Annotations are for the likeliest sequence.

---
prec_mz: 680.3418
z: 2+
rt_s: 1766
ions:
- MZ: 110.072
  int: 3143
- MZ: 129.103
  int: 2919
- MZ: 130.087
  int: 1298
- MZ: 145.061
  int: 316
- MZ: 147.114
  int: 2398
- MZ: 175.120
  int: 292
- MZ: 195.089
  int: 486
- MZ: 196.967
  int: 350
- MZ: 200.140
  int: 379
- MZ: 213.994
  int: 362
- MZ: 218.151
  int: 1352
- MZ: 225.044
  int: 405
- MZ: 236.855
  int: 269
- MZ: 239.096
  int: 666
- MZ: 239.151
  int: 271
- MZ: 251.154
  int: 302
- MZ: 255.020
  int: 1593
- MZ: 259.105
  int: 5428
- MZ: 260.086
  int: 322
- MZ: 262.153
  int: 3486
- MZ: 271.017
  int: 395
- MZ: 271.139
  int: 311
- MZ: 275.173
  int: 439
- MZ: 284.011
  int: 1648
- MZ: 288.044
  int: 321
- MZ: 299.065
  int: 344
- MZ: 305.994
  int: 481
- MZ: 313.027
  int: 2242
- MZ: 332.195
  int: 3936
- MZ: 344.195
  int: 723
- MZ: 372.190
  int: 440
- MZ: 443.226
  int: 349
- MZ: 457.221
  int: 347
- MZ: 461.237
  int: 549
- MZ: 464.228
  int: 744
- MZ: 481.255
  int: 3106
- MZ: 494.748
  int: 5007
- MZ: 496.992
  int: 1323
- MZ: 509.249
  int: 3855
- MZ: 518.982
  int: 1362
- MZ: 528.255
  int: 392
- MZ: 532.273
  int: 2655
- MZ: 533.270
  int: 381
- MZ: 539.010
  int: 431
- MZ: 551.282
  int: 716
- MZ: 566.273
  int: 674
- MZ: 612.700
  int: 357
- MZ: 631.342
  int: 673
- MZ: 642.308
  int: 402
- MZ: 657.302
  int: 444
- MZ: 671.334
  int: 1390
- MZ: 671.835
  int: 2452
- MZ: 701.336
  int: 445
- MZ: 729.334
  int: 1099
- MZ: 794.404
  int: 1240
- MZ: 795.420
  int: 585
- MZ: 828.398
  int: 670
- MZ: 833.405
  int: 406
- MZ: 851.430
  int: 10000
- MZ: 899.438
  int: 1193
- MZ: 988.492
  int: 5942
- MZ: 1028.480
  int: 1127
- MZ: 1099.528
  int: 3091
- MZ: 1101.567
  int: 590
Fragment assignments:
147.114 → y1 +K
218.151 → y2 +A
275.173 → y3 +G
332.195 → y4 +G
461.237 → y5 +E
532.273 → y6 +A
631.342 → y7 +V
794.404 → y8 +Y
851.430 → y9 +G
988.492 → y10 +H
494.748 → y10^2
1101.567 → y11 +L
551.282 → y11^2
145.061 → b2 +SG
259.105 → b3 +N
372.190 → b4 +L
509.249 → b5 +H
566.273 → b6 +G
729.334 → b7 +Y
828.398 → b8 +V
899.438 → b9 +A
1028.480 → b10 +E
129.103 → y1-18
130.087 → y1-17
200.140 → y2-18
443.226 → y5-18
344.195 → a4
481.255 → a5
701.336 → a7
671.334 → precursor-18^2
671.835 → precursor-17^2
195.089 → internal HG
457.221 → internal HGYV
110.072 → immonium H
Suggested sequence: SGNLHGYVAEGGAK
Conf.: confident
Runners-up: none
Calculated monoisotopic mass: 1358.6579 Da | Backbone bonds with an ion: 12 of 13 | Protein: Aldehyde dehydrogenase family 16 member A1 (ALDH16A1, Q8IZ83) | Measured neutral mass: 1358.669 Da | Residues whose order the peaks leave open: S1-G2

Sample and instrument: The analysed material came from Homo sapiens. Note that fragmentation was by HCD.